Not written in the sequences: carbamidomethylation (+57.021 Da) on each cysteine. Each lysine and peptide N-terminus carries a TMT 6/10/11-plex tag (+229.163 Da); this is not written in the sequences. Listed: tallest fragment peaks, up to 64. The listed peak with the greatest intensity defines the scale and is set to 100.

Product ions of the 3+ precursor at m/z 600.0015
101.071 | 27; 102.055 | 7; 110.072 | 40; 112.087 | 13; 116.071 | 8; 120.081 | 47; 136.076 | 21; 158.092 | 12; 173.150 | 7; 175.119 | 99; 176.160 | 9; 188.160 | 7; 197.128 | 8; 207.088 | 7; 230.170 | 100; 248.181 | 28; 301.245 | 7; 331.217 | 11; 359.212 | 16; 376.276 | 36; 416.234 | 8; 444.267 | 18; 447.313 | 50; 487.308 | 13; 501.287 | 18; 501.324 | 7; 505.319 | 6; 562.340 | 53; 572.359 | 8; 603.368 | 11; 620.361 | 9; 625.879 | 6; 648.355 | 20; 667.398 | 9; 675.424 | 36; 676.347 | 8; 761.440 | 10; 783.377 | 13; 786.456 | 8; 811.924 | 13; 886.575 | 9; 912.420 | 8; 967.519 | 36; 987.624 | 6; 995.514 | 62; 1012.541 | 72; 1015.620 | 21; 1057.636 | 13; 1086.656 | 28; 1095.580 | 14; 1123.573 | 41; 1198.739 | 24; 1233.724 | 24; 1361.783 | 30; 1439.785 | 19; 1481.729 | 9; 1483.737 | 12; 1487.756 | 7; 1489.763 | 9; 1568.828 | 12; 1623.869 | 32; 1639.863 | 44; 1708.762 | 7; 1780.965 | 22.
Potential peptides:
- EGIKEAFQFDR (almost certain)
Modifications: only the fixed ones | Monoisotopic mass: 1796.9827 Da | Error: -0.0 ppm | Matched intensity: 38% | Bond coverage: 8 of 10 | Protein: D-alanine--D-alanine ligase (ddl, P63891)
Identified fragments: 101.071 = immonium Q, 102.055 = immonium E, 112.087 = immonium R-NH3, 120.081 = immonium F, 158.092 = y1-NH3, 175.119 = y1, 230.170 = tag ion, 331.217 = a1, 359.212 = b1, 416.234 = b2, 501.324 = a3, 783.377 = y6, 886.575 = b4, 912.420 = y7, 987.624 = a5, 1015.620 = b5, 1086.656 = b6, 1233.724 = b7, 1361.783 = b8, 1439.785 = y10, 1623.869 = b10

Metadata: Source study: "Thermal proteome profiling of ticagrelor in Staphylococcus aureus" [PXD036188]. This sample is of Staphylococcus aureus origin. Sample conditions: tmt mix: ticagrelor doses and temperatures (2D thermal proteome profiling). Peptides were produced with trypsin as the protease. The mass spectrometer used for acquisition was Q Exactive.